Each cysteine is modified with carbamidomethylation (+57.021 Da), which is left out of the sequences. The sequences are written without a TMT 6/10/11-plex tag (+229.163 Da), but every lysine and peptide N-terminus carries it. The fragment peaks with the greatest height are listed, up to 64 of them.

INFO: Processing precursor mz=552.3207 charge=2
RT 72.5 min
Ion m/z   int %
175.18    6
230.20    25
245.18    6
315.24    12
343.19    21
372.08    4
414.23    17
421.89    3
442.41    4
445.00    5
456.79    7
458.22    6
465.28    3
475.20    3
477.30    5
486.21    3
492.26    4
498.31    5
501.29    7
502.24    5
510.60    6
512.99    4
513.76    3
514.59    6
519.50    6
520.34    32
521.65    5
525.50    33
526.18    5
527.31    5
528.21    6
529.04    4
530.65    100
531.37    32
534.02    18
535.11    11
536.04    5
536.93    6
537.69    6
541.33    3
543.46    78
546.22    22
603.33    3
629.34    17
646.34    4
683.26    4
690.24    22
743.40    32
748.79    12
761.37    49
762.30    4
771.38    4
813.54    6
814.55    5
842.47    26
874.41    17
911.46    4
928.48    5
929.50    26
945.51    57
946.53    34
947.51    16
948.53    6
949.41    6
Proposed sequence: LASQNVSR (0.99)
PTMs: only the fixed ones
Molecular formula: C43[13C]4H83N14[15N]O15
Intensity explained: 37%
Species: Rattus norvegicus
Precursor neutral mass: 1102.627 Da
Stretches of unproven order: none
Marked peaks: 175.18: y1, 475.20: y4, 603.33: y5, 690.24: y6, 761.37: y7, 343.19: b1, 414.23: b2, 501.29: b3, 629.34: b4, 743.40: b5, 842.47: b6, 929.50: b7, 245.18: y2-17, 458.22: y4-17, 911.46: b7-18, 315.24: a1, 543.46: parent-18^2+, 762.30: y7 M+1

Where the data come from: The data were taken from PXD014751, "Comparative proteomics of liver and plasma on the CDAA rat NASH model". The sample was prepared from Rattus norvegicus. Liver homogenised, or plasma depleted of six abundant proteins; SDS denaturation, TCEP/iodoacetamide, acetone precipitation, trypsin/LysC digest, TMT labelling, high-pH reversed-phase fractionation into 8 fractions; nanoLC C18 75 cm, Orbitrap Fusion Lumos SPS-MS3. Digestion was done with trypsin. Fragment spectra were generated by CID and measured on Orbitrap Fusion Lumos. Low-resolution MS/MS; allow 0.5 m/z on fragment masses.